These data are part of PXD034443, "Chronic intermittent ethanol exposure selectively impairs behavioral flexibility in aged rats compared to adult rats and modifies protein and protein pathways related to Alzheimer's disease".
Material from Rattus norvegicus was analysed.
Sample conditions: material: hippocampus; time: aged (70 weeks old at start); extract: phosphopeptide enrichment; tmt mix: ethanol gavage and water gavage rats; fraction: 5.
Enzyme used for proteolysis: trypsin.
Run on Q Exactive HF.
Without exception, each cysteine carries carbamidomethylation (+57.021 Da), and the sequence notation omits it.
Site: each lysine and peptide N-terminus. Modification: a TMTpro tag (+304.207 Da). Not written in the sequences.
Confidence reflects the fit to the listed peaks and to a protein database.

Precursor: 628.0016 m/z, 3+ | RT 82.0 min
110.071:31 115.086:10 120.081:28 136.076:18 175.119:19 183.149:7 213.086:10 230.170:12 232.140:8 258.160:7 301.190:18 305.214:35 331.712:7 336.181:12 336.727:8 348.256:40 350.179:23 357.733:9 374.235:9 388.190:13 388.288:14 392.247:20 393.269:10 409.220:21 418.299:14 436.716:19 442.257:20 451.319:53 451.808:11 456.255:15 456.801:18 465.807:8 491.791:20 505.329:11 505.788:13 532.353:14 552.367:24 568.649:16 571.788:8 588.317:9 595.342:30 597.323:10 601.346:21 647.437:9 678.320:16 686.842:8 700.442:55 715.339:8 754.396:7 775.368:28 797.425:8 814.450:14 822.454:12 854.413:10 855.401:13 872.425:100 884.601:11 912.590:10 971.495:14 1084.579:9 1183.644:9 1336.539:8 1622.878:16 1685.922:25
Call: ARS(+79.97)VLVPPGPDSFR
Confidence in the match: 0.99
Modified residues: phosphorylation on S3; Calculated monoisotopic mass: 1880.9834 Da; Precursor mass error: -0.2 ppm; Backbone bonds with an ion: 9 of 13; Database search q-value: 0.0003; Observed mass: 1880.983 Da
Annotation: immonium F = 120.081 | y1 = 175.119 | int PD = 213.086 | b3-98^2 = 301.190 | intact tag = 305.214 | a1 = 348.256 | b3^2 = 350.179 | y7^2 = 388.190 | y3 = 409.220 | y8^2 = 436.716 | b5^2 = 456.255 | b6-98^2 = 456.801 | b7-98^2 = 505.329 | b6^2 = 505.788 | b2 = 532.353 | precursor-98^3 = 595.342 | y6 = 678.320 | b4-98 = 700.442 | y7 = 775.368 | y8-18 = 854.413 | y8-17 = 855.401 | y8 = 872.425 | b6-98 = 912.590 | y9 = 971.495 | y10 = 1084.579 | y11 = 1183.644